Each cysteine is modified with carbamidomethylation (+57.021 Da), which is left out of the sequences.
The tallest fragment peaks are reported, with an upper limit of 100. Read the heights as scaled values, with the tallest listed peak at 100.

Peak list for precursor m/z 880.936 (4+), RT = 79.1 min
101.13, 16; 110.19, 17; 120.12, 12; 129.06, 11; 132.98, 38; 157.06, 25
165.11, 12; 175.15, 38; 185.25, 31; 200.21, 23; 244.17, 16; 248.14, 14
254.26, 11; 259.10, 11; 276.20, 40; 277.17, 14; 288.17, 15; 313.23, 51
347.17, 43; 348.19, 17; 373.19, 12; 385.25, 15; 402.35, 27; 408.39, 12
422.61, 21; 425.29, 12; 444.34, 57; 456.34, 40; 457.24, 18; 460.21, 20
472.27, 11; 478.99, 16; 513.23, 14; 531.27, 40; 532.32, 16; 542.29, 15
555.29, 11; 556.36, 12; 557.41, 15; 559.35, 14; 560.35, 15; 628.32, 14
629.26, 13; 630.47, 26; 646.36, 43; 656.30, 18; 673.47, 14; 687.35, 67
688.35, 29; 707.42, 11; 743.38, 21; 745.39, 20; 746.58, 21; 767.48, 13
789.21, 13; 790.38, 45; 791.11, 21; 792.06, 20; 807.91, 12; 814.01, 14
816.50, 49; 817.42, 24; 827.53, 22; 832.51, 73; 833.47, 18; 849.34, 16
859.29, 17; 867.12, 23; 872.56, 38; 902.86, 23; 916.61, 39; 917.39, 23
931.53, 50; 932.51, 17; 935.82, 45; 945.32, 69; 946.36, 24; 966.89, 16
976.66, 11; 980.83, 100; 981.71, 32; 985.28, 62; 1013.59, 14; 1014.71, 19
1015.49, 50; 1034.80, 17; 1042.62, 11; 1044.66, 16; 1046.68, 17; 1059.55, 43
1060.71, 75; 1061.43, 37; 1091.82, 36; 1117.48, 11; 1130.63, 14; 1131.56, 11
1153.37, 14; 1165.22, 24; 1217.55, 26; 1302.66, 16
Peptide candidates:
1. ARPEQNFLGIEVHSPGVGACLASANEEGVENLR 99%
Mods: only the fixed ones
Elemental formula: C149H238N46O51S
Calculated monoisotopic mass: 3519.7165 Da
Bond coverage: 17 of 32
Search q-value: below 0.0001
Residues the ladder does not order: A1-L8, I10-E11, V12-H13, P15-G16, G18-C20, L21-A22, N25-E26, G28-V29
Identified fragments: 980.83 [b19++ or y28+++] | 1060.71 [b20++] | 945.32 [b18++ or y8] | 687.35 [y6] | 1015.49 [y20++] | 816.50 [y7] | 790.38 [b14++] | 1059.55 [y9] | 531.27 [y4] | 916.61 [b17++] | 175.15 [y1] | 688.35 [y6 isotope] | 402.35 [y3] | 630.47 [y5 or b18+++] | 1217.55 [y11] | 157.06 [y1-H2O] | 817.42 [y7 isotope] | 200.21 [a2] | 867.12 [b16++] | 746.58 [b13++] | 110.19 [imm(H)] | 478.99 [b8++] | 532.32 [y4 isotope] | 385.25 [y3-NH3] | 288.17 [y2] | 1013.59 [b9] | 1130.63 [y10] | 628.32 [b11++] | 120.12 [imm(F)] | 1131.56 [y10 isotope]

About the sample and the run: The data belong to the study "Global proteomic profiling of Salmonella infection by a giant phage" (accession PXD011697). The sample: organism: Salmonella enterica serovar Typhimurium; material: cells; medium: M9CA medium with glucose. Proteins were proteolysed with trypsin. For these measurements the instrument was Orbitrap Fusion Lumos. MS2 resolution: low (0.5 m/z tolerance).